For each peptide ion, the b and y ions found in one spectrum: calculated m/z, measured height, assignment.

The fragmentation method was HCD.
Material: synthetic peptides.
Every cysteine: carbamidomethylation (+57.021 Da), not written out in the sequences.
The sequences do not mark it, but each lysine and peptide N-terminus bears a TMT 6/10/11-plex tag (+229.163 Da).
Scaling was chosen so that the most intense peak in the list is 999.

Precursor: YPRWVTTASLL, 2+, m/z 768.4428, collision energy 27
```
1291.6996,50 [b9]
1204.6676,40 [b8]
1143.6521,120 [y10]
1133.6305,20 [b7]
931.5352,20 [b5]
702.8955,999 [b10++]
646.3535,480 [b9++]
605.3505,10 [y6]
602.8375,100 [b8++]
567.3189,30 [b7++]
516.7950,30 [b6++]
466.2712,20 [b5++]
393.2336,190 [b1]
332.2180,20 [y3]
245.1860,80 [y2]
132.1019,20 [y1]
```

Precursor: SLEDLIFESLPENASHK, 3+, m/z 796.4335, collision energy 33
```
1487.7692,20 [y11]
1376.7511,60 [b10]
1340.7008,30 [y10]
1263.6670,150 [b9]
1211.6582,50 [y9]
1176.6350,100 [b8]
1124.6261,30 [y8]
1047.5924,120 [b7]
1011.5421,989 [y7]
914.4893,70 [y6]
900.5240,819 [b6]
857.4723,10 [y13++]
787.4399,430 [b5]
785.4467,120 [y5]
744.3882,40 [y11++]
674.3558,190 [b4]
671.4038,110 [y4]
670.8540,30 [y10++]
606.3327,70 [y9++]
600.3667,220 [y3]
562.8167,90 [y8++]
559.3289,30 [b3]
513.3347,200 [y2]
506.2747,999 [y7++]
457.7483,30 [y6++]
430.2863,20 [b2]
393.2270,120 [y5++]
376.2757,180 [y1]
336.2055,30 [y4++]
317.2022,20 [b1]
300.6870,60 [y3++]
257.1710,60 [y2++]
```

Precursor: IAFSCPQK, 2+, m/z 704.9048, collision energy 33
```
1066.5553,839 [y7]
1033.5338,120 [b7]
995.5182,430 [y6]
848.4498,460 [y5]
808.4225,440 [b5]
761.4177,340 [y4]
648.3918,280 [b4]
601.3871,999 [y3]
561.3598,370 [b3]
504.3343,50 [y2]
414.2914,599 [b2]
376.2757,350 [y1]
343.2543,689 [b1]
```

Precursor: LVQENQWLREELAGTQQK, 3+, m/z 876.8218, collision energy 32
```
1143.6056,666 [y17++]
1127.6046,333 [b7]
1094.0714,333 [y16++]
974.5832,333 [y7]
965.5208,333 [y14++]
941.5254,333 [b6]
920.0018,333 [b13++]
884.4832,333 [b12++]
861.4991,666 [y6]
827.9412,999 [b11++]
790.4620,999 [y5]
699.4238,666 [b4]
504.3343,333 [y2]
442.3227,666 [b2]
376.2757,666 [y1]
343.2543,999 [b1]
```

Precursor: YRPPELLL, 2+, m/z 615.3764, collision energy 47
```
872.4828,264 [b5]
681.4182,294 [y6]
584.3654,59 [y5]
549.3347,264 [b2]
493.2870,118 [b6++]
436.7450,999 [b5++]
393.2336,558 [b1]
372.2237,118 [b4++]
245.1860,206 [y2]
132.1019,176 [y1]
```

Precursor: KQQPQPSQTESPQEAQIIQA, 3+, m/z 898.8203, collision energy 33
```
1697.9222,31 [b11]
1182.6316,46 [b17++]
1126.0896,215 [b16++]
1068.6566,108 [b5]
1062.0603,154 [b15++]
1026.5417,184 [b14++]
962.0204,184 [b13++]
849.4648,999 [b11++]
843.5453,92 [b3]
805.9487,507 [b10++]
741.4275,154 [b9++]
715.4867,31 [b2]
690.9036,184 [b8++]
626.8743,31 [b7++]
587.4281,46 [b1]
534.8319,200 [b5++]
422.2763,31 [b3++]
331.1976,46 [y3]
218.1135,108 [y2]
```